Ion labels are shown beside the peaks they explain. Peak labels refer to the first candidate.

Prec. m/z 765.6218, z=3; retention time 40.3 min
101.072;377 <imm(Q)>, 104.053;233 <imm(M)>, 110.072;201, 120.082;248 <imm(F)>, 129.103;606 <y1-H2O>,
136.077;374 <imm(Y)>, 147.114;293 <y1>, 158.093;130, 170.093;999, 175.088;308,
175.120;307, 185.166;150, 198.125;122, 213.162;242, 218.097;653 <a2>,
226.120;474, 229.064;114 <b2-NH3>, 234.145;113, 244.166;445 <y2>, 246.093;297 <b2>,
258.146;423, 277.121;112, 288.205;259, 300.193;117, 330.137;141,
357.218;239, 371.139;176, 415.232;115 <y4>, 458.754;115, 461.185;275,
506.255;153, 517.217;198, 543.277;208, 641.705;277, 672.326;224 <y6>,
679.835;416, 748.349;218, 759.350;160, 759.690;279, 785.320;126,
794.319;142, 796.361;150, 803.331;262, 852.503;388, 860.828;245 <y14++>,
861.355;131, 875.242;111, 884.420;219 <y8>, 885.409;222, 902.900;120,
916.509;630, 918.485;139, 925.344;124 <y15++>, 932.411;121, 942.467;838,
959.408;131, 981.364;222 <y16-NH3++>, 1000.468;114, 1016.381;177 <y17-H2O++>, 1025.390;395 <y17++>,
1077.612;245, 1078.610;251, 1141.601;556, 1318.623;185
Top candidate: NMAEEFEYDDEPDEQGNPK + a potassium ion in place of a proton (+37.956 Da) (site open) 0.40
Measured neutral mass: 2293.844 Da

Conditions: Origin (species): Saccharomyces cerevisiae. Sample details: material: mitochondria; genotype: fmp40 deletion; method: Orbitrap Exploris 480, DDA positive mode. Digested with trypsin. Peptides were fragmented with HCD.